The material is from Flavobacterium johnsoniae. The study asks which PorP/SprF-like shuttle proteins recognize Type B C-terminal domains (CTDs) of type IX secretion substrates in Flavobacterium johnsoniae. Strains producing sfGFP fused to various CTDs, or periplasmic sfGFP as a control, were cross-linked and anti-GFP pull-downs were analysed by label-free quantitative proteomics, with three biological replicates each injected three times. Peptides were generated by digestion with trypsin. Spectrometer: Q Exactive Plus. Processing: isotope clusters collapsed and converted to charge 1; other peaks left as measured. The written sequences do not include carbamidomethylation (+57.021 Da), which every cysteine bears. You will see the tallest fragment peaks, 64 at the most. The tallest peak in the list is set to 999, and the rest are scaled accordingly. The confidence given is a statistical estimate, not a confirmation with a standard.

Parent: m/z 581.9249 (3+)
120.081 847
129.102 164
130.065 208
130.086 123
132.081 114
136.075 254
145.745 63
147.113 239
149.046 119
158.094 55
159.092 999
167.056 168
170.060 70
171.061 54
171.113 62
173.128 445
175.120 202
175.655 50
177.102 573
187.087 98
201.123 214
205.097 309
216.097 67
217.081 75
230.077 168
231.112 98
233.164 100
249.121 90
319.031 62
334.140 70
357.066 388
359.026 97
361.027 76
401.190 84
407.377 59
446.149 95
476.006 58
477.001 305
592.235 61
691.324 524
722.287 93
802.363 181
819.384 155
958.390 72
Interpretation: FTNDNFWQSEDNVK
Reliability: 90%
Alternatives: nothing close
Modifications: none
Molecular formula: C77H106N20O27
Calculated monoisotopic mass: 1742.7536 Da
Error: -0.4 ppm
Intensity explained: 47%
Cleavages seen: 5 of 13
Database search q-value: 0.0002
Species: Flavobacterium johnsoniae
Measured neutral mass: 1742.753 Da
Order not fixed by the main ion series: F1-T2, N3-N5, F6-W7, S9-V13
Assignments: Imm-F at 120.081 | y1-H2O at 129.102 | y1-NH3 at 130.086 | y1 at 147.113 | Imm-W at 159.092 | TN internal at 216.097 | SE internal at 217.081 | ND internal at 230.077 | b2-H2O at 231.112 | b2 at 249.121 | y7-H2O²⁺ at 401.190 | SEDN internal at 446.149 | b5 at 592.235 | y6 at 691.324 | y7-NH3 at 802.363 | y7 at 819.384